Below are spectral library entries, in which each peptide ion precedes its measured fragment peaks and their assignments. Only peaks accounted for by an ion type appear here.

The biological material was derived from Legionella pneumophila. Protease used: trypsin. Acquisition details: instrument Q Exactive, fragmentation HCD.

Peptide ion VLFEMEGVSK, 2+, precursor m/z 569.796
120.081 [482] [imm(F)] 129.102 [73] [y1-H2O+] 185.165 [1000] [a2+] 213.160 [437] [b2+] 234.145 [125] [y2+]
249.123 [127] [internal FE-CO] 277.118 [224] [internal FE] 390.235 [173] [y4+] 519.277 [131] [y5+] 650.318 [318] [y6+]
779.361 [274] [y7+] 926.430 [797] [y8+] 1039.514 [125] [y9+]
How sure: 99%